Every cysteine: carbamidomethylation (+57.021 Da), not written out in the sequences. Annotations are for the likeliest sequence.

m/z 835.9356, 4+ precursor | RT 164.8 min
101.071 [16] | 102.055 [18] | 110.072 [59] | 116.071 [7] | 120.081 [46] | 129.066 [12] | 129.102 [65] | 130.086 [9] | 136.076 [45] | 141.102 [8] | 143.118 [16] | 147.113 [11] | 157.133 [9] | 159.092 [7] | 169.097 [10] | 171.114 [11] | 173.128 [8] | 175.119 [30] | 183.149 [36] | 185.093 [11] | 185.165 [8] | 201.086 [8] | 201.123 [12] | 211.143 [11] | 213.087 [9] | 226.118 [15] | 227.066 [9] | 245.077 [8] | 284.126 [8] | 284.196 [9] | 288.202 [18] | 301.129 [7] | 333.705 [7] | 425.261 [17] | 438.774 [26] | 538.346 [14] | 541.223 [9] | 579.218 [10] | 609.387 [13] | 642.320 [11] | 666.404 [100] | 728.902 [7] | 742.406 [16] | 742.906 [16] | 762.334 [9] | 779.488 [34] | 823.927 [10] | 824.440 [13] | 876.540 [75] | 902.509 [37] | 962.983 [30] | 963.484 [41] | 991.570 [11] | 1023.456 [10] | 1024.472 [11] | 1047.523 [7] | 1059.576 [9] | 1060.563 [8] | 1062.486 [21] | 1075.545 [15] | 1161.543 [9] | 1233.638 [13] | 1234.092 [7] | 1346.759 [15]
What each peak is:
mz,ion
666.404,y6
876.540,y8
110.072,immonium H
120.081,immonium F
136.076,immonium Y
963.484,b15(2+) 13C
902.509,b7
183.149,int. PL-CO
779.488,y7
962.983,b15(2+)
175.119,y1
438.774,y8(2+)
102.055,immonium E
288.202,y2
425.261,y3
742.906,b12(2+) 13C
143.118,int. LG-CO
101.071,int. AG-CO
742.406,b12(2+)
1346.759,b11
1075.545,b18(2+)
226.118,int. PAG
538.346,y4
609.387,y5
129.066,int. AG
185.093,int. DP-CO
991.570,y9
171.114,int. LG
642.320,b15(3+)
211.143,int. PL
579.218,int. HYYD
169.097,int. PA
213.087,int. DP
541.223,int. PAGAED
227.066,int. ED-H2O
245.077,int. ED
284.126,int. DPA
141.102,int. PA-CO
201.086,int. AE
301.129,int. HY
333.705,y6(2+)
First choice: KFILREDPAYLHYYDPAGAEDPLGAIHLR (high)
Modifications: none
Elemental formula: C155H230N40O43
Share of listed intensity explained: 76%
Source protein: Pleckstrin (PLEK, P08567)
Position in protein: 265-293
Taxon: Homo sapiens
Precursor neutral mass: 3339.713 Da
Order not shown by the fragments: K1-D7, P8-L11, Y13-D15, P16-G18, A19-E20

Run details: Species of origin: Homo sapiens. Sample conditions: material: peripheral blood mononuclear cells; treatment: inflammatory stimulation plus dexamethasone; extract: cytoplasmic proteins. Proteolysis: trypsin. Dissociation method: HCD.